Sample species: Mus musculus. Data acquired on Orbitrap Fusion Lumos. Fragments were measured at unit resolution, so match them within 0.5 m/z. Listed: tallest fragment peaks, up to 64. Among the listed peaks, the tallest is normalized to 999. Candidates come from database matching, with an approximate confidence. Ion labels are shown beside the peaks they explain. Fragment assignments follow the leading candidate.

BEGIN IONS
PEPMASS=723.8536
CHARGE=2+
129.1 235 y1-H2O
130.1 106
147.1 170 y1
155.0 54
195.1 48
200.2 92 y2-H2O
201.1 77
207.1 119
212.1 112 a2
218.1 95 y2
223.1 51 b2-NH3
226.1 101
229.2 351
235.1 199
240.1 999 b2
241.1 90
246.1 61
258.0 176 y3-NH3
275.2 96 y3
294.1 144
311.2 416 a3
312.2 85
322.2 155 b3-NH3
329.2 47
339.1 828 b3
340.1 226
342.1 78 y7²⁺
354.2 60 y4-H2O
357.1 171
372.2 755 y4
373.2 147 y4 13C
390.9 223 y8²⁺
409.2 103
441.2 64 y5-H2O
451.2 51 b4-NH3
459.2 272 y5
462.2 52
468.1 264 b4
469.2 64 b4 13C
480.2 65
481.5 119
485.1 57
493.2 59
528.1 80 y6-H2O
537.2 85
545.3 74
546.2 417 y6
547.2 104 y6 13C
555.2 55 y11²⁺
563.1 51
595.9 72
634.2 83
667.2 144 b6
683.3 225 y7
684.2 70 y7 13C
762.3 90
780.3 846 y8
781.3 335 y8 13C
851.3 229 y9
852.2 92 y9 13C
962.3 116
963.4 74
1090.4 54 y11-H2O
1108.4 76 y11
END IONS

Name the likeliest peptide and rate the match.
[-17.0265]-QQVEQAPHSSPGAK
Assignment confidence: 99%
Also possible: none

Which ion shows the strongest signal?
m/z 240.1, ion b2, the first 2 residues (QQ), charge 1+.

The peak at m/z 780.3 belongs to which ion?
What appears at m/z 780.3 is y8, namely the last 8 residues (PHSSPGAK), charge 1+.

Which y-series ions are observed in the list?
y1, y2, y3, y4, y5, y6, y7, y8, y9 and y11.

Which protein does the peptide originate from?
Guanosine-3',5'-bis(diphosphate) 3'-pyrophosphohydrolase MESH1 (Hddc3, Q9D114), residues 103 to 116.